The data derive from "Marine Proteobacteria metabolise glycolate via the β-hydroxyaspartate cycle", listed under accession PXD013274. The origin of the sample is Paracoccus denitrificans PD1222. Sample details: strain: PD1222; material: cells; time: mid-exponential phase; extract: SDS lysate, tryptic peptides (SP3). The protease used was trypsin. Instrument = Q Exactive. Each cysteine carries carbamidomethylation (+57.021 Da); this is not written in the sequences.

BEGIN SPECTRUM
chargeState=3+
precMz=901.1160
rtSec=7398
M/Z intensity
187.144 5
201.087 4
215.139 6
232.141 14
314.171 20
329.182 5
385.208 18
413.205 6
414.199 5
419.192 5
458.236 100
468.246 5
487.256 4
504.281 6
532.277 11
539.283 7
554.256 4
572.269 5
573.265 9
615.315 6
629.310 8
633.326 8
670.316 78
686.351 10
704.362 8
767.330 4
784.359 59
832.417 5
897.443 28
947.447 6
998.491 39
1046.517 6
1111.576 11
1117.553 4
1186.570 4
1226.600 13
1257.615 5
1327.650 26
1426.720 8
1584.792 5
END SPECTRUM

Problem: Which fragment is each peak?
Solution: 232.141 [y2], 458.236 [y4], 573.265 [y5], 670.316 [y6], 784.359 [y7], 897.443 [y8], 998.491 [y9], 1111.576 [y10], 1226.600 [y11], 1327.650 [y12], 1426.720 [y13], 1584.792 [y15], 314.171 [b3], 385.208 [b4], 532.277 [b5], 633.326 [b6], 704.362 [b7], 832.417 [b9], 947.447 [b10], 1046.517 [b11], 1117.553 [b12], 767.330 [y7-NH3], 615.315 [b6-H2O], 686.351 [b7-H2O], 1186.570 [b13-H2O], 1257.615 [b14-H2O], 504.281 [a5], 187.144 [int. IT-CO], 201.087 [int. EA], 215.139 [int. IT], 329.182 [int. TLN]

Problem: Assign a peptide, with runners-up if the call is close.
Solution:
- ALEAFTAGADVASAVTDITLNPDPEGR 99%

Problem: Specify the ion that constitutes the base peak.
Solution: m/z 458.236, ion y4, the last 4 residues (PEGR), charge 1+.

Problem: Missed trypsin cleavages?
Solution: No missed cleavages.

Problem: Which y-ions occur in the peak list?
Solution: y2, y4, y5, y6, y7, y8, y9, y10, y11, y12, y13 and y15.

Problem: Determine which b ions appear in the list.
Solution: b3, b4, b5, b6, b7, b9, b10, b11 and b12.